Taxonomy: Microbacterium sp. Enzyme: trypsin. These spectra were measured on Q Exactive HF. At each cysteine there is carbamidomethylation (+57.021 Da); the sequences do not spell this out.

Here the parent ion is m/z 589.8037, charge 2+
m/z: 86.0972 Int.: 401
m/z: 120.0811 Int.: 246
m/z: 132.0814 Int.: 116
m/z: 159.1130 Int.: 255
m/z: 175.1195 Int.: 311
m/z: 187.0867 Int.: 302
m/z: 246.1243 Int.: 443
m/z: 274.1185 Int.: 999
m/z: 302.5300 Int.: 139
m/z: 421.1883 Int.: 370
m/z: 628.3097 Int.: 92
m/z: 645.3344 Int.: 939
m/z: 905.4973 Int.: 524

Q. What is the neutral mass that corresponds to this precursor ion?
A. By the relation M = (m/z − 1.00728) × 2, M is 1177.593 Da.

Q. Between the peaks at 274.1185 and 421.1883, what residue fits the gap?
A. gap=147.0698; residue=phenylalanine (F); residue mass=147.0684

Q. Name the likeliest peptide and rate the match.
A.
1. SWFLPPFER, 0.99

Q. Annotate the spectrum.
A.
86.0972  L/I immonium
120.0811  F immonium
175.1195  y1+
246.1243  a2+
274.1185  b2+
421.1883  b3+
628.3097  y5-NH3+
645.3344  y5+
905.4973  y7+

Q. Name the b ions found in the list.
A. b2 and b3.

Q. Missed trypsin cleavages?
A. Count: 0.